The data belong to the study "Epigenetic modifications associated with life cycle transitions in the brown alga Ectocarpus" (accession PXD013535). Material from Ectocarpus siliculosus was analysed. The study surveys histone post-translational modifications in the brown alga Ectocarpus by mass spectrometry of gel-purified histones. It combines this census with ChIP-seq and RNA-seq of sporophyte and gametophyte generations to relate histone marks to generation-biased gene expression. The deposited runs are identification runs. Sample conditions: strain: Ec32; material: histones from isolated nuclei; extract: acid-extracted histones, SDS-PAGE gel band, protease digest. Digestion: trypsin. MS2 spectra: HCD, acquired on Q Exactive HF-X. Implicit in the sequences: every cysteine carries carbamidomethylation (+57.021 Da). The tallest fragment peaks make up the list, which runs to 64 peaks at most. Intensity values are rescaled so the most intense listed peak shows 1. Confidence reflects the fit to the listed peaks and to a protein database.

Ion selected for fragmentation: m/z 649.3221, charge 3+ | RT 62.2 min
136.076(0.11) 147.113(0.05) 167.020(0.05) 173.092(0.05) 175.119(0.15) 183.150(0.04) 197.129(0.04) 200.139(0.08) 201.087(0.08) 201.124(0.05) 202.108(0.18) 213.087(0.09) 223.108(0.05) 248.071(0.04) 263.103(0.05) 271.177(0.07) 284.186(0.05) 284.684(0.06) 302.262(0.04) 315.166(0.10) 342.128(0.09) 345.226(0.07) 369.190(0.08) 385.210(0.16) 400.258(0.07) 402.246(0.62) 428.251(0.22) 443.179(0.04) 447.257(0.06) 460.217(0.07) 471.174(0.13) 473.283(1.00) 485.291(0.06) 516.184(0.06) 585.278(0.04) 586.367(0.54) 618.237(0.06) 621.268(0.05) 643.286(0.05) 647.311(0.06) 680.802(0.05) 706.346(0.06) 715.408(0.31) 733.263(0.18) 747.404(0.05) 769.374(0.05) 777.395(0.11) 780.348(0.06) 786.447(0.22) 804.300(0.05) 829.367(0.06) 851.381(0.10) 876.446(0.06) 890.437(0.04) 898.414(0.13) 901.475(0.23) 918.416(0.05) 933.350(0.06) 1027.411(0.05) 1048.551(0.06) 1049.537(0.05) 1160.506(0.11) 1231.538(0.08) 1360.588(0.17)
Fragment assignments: 175.119 -> y1 +R, 345.226 -> y3 +GI, 402.246 -> y4 +G, 473.283 -> y5 +A, 586.367 -> y6 +I, 715.408 -> y7 +E, 786.447 -> y8 +A, 901.475 -> y9 +D, 1048.551 -> y10 +F, 200.139 -> b2 +AK, 315.166 -> b3 +D, 428.251 -> b4 +I, 769.374 -> b7 +PDE, 898.414 -> b8 +E, 1160.506 -> b10 +FD, 1231.538 -> b11 +A, 1360.588 -> b12 +E, 680.802 -> b12++, 271.177 -> y2-NH3, 385.210 -> y8-NH3++, 400.258 -> a4, 173.092 -> int. AE-CO, 201.087 -> int. AE, 213.087 -> int. PD, 263.103 -> int. FD, 342.128 -> int. PDE, 471.174 -> int. PDEE, 618.237 -> int. PDEEF, 733.263 -> int. PDEEFD
Proposed sequence: AKDIPDEEFDAEIAGGIR
Confidence: confident, 99%
PTMs: none
Elemental formula: C84H132N22O31
Share of listed intensity explained: 71%
Bonds covered: 13 of 17
Source protein: Metacaspase (Esi_0024_0077, D8LJ59)
Protein's organism: Ectocarpus siliculosus
Measured neutral mass: 1944.944 Da